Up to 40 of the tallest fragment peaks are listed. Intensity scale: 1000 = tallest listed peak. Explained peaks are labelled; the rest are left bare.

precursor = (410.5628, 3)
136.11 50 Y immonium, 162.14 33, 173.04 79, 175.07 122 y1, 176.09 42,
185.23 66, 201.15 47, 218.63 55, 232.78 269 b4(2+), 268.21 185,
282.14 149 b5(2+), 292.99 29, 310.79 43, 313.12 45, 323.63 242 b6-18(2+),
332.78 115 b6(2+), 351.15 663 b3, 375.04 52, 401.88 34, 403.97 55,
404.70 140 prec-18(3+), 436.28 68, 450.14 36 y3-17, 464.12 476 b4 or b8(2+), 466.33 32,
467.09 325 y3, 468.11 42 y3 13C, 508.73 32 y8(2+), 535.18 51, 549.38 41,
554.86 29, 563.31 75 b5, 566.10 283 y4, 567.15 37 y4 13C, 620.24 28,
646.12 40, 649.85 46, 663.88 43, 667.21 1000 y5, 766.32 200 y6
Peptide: RGHLVTVYER 0.99
PTMs: none; Elemental formula: C54H88N18O15; Calculated monoisotopic mass: 1228.6677 Da; Bonds covered: 7 of 9; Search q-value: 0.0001; Observed mass: 1228.667 Da; Residues whose order the peaks leave open: R1-G2, Y8-E9

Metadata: Proteins were subjected to digestion with trypsin. Acquired on Orbitrap Fusion Lumos with HCD. Fragment masses are of low resolution, good to about 0.5 m/z.